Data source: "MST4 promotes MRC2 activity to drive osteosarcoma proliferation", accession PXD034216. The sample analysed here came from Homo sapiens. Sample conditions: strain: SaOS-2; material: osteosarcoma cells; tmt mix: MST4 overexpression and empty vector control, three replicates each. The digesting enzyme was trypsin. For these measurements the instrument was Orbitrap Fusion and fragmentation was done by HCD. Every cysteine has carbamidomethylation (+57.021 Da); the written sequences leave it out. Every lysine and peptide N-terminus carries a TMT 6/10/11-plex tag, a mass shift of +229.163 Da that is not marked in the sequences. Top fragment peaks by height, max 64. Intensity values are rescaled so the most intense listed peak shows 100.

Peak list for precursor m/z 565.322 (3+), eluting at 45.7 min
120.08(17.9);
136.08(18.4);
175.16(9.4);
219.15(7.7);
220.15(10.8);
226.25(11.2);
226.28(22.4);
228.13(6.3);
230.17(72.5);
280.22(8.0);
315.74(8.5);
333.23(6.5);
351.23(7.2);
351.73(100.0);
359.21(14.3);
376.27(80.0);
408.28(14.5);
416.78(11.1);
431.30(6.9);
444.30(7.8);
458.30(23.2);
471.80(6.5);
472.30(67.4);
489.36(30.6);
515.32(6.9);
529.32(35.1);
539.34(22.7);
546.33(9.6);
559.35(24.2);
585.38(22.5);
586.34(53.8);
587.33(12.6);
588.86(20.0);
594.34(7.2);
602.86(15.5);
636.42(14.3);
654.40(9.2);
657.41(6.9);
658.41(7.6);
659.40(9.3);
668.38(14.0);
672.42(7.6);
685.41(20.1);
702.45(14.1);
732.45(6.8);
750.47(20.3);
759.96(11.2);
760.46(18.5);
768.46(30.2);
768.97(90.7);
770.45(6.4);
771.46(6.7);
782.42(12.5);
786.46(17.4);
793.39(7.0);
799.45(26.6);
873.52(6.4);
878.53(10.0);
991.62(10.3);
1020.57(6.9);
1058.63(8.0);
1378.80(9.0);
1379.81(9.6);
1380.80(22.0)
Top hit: EINVNINEYK
Confidence: near certain
Alternative assignments: none
Formula: C70[13C]8H126N16[15N]2O23
Monoisotopic mass: 1692.9452 Da
Share of listed intensity explained: 34%
Cleavages seen: 9 of 9
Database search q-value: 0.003
Organism: Homo sapiens
Precursor neutral mass: 1692.944 Da
Stretches of unproven order: none
Assigned peaks: 136.08 (Imm-Y), 230.17 (tag ion), 359.21 (b1), 376.27 (y1), 444.30 (a2), 472.30 (b2), 539.34 (y2), 586.34 (b3), 657.41 (a4), 668.38 (y3), 685.41 (b4), 771.46 (a5), 782.42 (y4), 799.45 (b5)